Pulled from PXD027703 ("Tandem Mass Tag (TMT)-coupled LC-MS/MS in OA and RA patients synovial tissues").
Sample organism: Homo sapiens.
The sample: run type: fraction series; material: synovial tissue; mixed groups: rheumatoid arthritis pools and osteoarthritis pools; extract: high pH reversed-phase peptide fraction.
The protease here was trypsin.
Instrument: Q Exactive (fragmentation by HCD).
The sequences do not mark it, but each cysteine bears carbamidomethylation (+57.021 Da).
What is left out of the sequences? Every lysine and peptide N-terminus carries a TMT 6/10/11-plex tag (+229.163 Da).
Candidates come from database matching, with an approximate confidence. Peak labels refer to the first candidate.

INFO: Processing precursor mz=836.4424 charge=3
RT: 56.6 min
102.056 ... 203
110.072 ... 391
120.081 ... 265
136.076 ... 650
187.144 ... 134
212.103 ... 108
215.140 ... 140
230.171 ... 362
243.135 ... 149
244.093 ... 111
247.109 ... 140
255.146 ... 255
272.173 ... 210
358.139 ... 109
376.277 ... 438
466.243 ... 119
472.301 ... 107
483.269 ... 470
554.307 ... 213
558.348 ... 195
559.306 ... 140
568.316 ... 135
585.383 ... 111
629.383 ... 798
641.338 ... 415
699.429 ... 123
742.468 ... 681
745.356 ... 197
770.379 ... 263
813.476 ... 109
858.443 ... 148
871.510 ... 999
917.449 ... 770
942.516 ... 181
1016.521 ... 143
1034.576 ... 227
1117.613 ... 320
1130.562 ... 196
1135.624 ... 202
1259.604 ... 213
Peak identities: y2 +PR 272.173; y4 +PN 483.269; y5 +A 554.307; y6 +S 641.338; y7 +E 770.379; y8 +F 917.449; y9 +V 1016.521; y10 +N 1130.562; y11 +E 1259.604; b4 558.348; b5 +A 629.383; b6 +I 742.468; b7 +E 871.510; b8 +Y 1034.576; b9 +T 1135.624; y2-NH3 255.146; y4-NH3 466.243; b9-H2O 1117.613; TI-CO internal 187.144; PN internal 212.103; TI internal 215.140; IE internal 243.135; EN internal 244.093; E immonium 102.056; F immonium 120.081; Y immonium 136.076; intact tag 230.171
ID: ALGSAIEYTIENVFESAPNPR
Assignment confidence: almost certain
Modifications: only the fixed ones
Formula: C109[13C]4H176N27[15N]O36
Calculated monoisotopic mass: 2506.2907 Da
Precursor mass error: +5.9 ppm
Explained intensity: 79%
Backbone bonds with an ion: 15 of 20
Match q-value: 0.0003
Organism: Homo sapiens
Stretches of unproven order: A1-S4, P18-N19, P20-R21